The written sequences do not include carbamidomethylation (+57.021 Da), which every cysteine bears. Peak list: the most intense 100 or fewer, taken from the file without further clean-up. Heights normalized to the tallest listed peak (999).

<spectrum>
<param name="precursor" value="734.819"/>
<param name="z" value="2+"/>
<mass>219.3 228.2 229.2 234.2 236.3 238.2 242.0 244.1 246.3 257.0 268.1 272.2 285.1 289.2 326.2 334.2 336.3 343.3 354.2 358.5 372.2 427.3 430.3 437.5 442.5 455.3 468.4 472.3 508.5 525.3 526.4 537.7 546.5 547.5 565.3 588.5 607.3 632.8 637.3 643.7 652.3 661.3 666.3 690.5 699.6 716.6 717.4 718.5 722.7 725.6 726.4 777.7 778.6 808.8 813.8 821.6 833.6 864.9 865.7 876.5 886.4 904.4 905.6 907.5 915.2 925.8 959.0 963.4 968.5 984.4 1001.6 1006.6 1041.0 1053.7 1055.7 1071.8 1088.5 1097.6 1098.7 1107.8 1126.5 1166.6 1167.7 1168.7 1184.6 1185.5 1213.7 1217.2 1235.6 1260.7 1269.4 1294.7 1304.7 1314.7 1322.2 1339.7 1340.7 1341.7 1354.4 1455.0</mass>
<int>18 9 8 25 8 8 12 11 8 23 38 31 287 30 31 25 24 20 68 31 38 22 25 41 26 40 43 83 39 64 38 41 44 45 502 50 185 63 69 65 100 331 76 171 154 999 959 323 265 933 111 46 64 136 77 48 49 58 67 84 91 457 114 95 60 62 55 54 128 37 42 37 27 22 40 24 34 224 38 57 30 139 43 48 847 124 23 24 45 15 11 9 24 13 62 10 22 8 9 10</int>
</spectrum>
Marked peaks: y2 (234.2), y4 (468.4), y5 (565.3), y8 (968.5), y9 (1097.6), y10 (1184.6), b2 (285.1), b3 (372.2), b5 (661.3), b7 (904.4), b8 (1001.6), b9 (1088.5), b10 (1235.6), y10-H2O (1166.6), y11-H2O++ (652.3), b3-H2O (354.2), b7-H2O (886.4), a7 (876.5), prec-H2O++ (725.6), b7 isotope (905.6), y9 isotope (1098.7), y10-H2O isotope (1167.7), y10 isotope (1185.5)
Best candidate: FHSECGWPSFSK
ID confidence: 0.99
PTMs: only the fixed ones
Formula: C67H89N17O19S
Calculated mass: 1467.6241 Da
Backbone bonds with an ion: 8 of 11
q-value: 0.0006
Observed mass: 1467.623 Da

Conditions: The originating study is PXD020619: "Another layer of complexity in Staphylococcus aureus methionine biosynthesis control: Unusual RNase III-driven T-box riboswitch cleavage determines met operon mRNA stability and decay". The sample originates from Staphylococcus aureus subsp. aureus str. Newman. Experimental condition: strain: Newman; material: cells; medium: chemically defined medium without methionine; treatment: methionine addition after methionine deprivation; dose: 10 mM methionine. Proteins were cut into peptides with trypsin. Low-resolution MS/MS; allow 0.5 m/z on fragment masses.